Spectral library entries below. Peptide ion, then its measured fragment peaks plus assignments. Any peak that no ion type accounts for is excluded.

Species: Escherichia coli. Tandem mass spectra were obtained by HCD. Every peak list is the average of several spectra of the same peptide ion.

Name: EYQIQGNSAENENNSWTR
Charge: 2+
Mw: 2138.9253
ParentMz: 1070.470
mz: [1478.624, 403.161, 421.172, 1606.683, 1307.559, 1589.655, 1020.449, 1149.498, 1220.537, 275.101, 1719.756, 1461.602, 1421.601, 777.357, 906.406, 292.129, 276.167, 265.118, 175.119, 549.279, 534.258, 663.319, 516.246, 462.245, 293.111]
intensity: [100, 79, 65, 58, 39, 33, 30, 29, 28, 26, 24, 21, 20, 20, 18, 17, 17, 16, 15, 14, 12, 10, 10, 10, 8]
annotation: ["y13", "b3-H2O", "b3", "y14", "y11", "y14-NH3", "y8", "y9", "y10", "b2-H2O", "y15", "y13-NH3", "y12", "y6", "y7", "internal-YQ", "y2", "a2", "y1", "y4", "b4", "y5", "b4-H2O", "y3", "b2"]
Conf.: 99%

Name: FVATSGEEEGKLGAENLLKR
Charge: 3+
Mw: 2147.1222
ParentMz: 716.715
mz: [951.508, 219.151, 247.146, 915.989, 865.464, 900.536, 175.120, 821.947, 1013.620, 942.504, 1198.739, 318.184, 728.914, 1001.045, 856.459, 599.871, 643.433, 1327.784, 173.093, 303.217]
intensity: [100, 92, 41, 32, 31, 24, 23, 18, 17, 14, 9, 9, 7, 6, 6, 5, 5, 5, 4, 4]
annotation: ["y18²⁺", "a2", "b2", "y17²⁺", "y16²⁺", "y8", "y1", "y15²⁺", "y9", "y18-H2O²⁺", "y11", "b3", "y13²⁺", "y19²⁺", "y16-H2O²⁺", "y11²⁺", "y5", "y12", "internal-AT", "y2"]
Conf.: 99%

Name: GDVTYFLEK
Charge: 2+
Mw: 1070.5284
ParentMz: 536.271
mz: [800.418, 699.370, 276.155, 389.239, 412.186, 147.113, 173.055, 258.145, 86.097, 145.061, 136.076, 129.102, 130.086, 272.123, 84.081, 355.160, 120.081, 373.171, 390.201, 525.270, 84.045, 424.222, 899.486, 102.055]
intensity: [100, 73, 60, 59, 53, 52, 52, 44, 44, 34, 33, 29, 26, 25, 23, 19, 19, 17, 13, 12, 12, 11, 11, 10]
annotation: ["y6", "y5", "y2", "y3", "internal-TYF", "y1", "b2", "y2-H2O", "Imm-L/I", "a2", "Imm-Y", "y1-H2O", "y1-NH3", "b3", "Imm-K-NH3", "b4-H2O", "Imm-F", "b4", "internal-FLE", "internal-TYFL", "Imm-E-H2O", "internal-YFL", "y7", "Imm-E"]
Conf.: 99%